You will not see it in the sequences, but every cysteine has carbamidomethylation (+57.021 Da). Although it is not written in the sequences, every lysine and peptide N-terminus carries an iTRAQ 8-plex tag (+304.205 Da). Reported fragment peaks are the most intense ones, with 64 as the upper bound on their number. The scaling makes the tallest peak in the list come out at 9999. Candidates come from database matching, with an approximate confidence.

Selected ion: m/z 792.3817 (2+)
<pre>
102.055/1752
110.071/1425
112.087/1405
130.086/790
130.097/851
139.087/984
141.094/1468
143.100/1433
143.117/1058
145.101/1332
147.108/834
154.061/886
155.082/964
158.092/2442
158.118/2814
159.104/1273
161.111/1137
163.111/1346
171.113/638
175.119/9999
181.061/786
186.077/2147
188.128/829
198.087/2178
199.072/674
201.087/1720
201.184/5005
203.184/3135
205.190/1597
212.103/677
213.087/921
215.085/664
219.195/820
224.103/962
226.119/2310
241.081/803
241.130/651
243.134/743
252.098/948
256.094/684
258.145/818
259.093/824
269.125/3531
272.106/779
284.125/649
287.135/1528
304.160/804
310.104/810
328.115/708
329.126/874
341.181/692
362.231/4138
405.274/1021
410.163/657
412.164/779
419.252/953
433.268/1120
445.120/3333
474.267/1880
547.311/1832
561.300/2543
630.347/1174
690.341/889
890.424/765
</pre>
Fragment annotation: 102.055 [imm(E)], 112.087 [imm(R-NH3)], 158.092 [y1-NH3], 175.119 [y1], 258.145 [internal-SGL], 287.135 [y2-NH3], 304.160 [y2], 362.231 [b1], 405.274 [a2], 433.268 [b2], 474.267 [y4], 547.311 [b4], 561.300 [y5], 630.347 [b5-CH4SO], 690.341 [y6], 890.424 [y8]
Likeliest peptide: GAGGM[+15.9949]AEESGLER
Est. probability: 99%
Cleavages seen: 9 of 12 | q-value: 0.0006 | Precursor neutral mass: 1582.749 Da | Order taken from the database: A6-E7, G10-L11

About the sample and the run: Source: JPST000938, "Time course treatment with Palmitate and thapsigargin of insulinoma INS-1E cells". Sample from Rattus rattus. Digestion protease: trypsin. The instrument in this experiment was LTQ Orbitrap Velos; ions were fragmented by HCD.